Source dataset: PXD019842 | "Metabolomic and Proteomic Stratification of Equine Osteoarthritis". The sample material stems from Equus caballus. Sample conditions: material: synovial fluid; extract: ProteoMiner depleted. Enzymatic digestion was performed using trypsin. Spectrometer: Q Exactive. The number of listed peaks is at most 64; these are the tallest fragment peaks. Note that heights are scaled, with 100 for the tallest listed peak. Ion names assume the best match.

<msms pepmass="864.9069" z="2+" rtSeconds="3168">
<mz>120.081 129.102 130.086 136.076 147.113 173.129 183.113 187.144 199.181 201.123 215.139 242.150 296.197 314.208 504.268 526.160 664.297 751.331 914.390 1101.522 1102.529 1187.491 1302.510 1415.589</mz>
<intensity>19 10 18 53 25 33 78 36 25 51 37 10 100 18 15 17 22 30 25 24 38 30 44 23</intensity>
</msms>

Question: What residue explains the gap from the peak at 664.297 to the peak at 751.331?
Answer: The gap equals 87.034 and corresponds to serine (S), which has a residue mass of 87.032.

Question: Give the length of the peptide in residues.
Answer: The peptide is 15 residues long.

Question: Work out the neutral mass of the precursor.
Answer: Neutral mass = 2 × (m/z − 1.00728) = 1727.799 Da.

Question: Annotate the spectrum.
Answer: 147.113: y1 | 504.268: y4 | 664.297: y5 | 751.331: y6 | 914.390: y7 | 1187.491: y10 | 1302.510: y11 | 1415.589: y12 | 201.123: b2 | 314.208: b3 | 129.102: y1-H2O | 130.086: y1-NH3 | 183.113: b2-H2O | 296.197: b3-H2O | 173.129: a2 | 187.144: internal TL-CO | 215.139: internal TL | 526.160: internal YSC[Carbamidomethyl]D | 136.076: immonium Y

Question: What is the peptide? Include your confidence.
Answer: VTLLDGSEYSC[Carbamidomethyl]DLEK (99%)

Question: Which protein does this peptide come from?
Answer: Protein 4.1 (EPB41L2, A0A3Q2LMX0), residues 214 to 228.